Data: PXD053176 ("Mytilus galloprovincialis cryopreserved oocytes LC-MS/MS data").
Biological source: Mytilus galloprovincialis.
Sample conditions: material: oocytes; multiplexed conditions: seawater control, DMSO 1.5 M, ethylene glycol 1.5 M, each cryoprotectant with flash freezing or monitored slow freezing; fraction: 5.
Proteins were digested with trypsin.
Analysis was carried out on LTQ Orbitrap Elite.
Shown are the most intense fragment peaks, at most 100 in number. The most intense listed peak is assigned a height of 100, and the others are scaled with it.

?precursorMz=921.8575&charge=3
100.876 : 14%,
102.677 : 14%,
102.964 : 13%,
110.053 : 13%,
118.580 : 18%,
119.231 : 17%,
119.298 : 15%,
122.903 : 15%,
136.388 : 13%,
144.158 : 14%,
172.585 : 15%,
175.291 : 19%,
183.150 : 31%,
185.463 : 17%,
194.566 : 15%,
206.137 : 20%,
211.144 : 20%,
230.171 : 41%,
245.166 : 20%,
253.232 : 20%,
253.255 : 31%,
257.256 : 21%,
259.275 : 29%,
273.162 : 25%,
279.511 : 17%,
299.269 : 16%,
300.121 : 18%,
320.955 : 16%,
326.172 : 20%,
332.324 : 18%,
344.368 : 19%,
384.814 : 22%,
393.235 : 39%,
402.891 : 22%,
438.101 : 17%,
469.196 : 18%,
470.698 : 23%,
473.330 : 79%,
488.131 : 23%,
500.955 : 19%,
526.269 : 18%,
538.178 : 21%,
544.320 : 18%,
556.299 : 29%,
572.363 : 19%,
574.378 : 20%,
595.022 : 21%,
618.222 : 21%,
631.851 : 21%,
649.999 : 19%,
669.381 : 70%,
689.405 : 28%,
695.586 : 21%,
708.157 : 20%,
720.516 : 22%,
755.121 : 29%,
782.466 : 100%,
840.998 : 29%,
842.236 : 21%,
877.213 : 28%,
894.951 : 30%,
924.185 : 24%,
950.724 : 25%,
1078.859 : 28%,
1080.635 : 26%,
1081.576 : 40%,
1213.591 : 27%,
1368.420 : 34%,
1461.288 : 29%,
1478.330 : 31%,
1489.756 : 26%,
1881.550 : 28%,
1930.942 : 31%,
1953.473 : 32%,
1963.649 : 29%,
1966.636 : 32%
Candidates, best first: {"(tmt)-YYILPDSLPLDTLLIDDTPK(tmt)": "90%"}
Mods: a TMT 6/10/11-plex tag on the N-terminus and a TMT 6/10/11-plex tag on K20 | Theoretical neutral mass: 2762.5399 Da | Precursor error: +3.9 ppm | Intensity explained: 25% | Bonds covered: 8 of 19 | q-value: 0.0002 | Measured neutral mass: 2762.551 Da | Residues the ladder does not order: P5-S7, L8-D16, P19-K20
Explained peaks: 230.171: whole tag | 300.121: int(PDS) | 326.172: int(LPD) | 393.235: b1 | 473.330: y2 | 556.299: b2 | 574.378: y3 | 669.381: b3 | 689.405: y4 | 782.466: b4 | 1081.576: b7